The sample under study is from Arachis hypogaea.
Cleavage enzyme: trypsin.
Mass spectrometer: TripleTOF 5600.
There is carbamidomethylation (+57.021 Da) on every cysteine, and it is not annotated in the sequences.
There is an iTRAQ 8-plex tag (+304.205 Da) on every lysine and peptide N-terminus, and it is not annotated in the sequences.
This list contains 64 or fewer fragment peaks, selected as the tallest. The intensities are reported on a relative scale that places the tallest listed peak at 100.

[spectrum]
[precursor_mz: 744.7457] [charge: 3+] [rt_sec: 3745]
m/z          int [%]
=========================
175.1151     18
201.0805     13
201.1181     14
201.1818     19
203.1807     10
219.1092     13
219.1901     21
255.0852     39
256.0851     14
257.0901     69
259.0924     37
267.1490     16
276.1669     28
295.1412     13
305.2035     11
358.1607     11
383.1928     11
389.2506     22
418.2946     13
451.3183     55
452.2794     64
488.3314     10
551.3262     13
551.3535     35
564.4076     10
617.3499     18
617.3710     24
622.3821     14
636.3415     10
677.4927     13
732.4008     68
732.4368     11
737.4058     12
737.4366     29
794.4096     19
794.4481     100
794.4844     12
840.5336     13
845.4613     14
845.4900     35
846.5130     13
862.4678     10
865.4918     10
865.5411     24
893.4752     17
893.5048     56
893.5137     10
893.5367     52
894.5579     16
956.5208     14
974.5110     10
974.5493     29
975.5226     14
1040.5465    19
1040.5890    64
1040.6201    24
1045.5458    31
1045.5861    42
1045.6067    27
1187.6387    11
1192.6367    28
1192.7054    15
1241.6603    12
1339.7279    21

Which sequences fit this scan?
FVADGVFFAELN(deam)EVLTR
Confidence: 0.98

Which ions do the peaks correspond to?
276.1669 (y2), 389.2506 (y3), 617.3710 (y5), 732.4008 (y6), 845.4613 (y7), 974.5110 (y8), 1045.5458 (y9), 1192.6367 (y10), 452.2794 (b1), 551.3535 (b2), 622.3821 (b3), 737.4058 (b4), 794.4481 (b5), 893.5048 (b6), 1040.5890 (b7), 1187.6387 (b8), 956.5208 (y8-H2O), 358.1607 (internal ELN(deam))

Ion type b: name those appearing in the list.
b1, b2, b3, b4, b5, b6, b7 and b8.

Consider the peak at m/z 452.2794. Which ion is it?
Ion: b1. m/z: 452.2794. Corresponds to the first residue (F), charge 1+.

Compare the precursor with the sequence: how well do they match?
+16.6 ppm, based on a calculated m/z of 744.7333.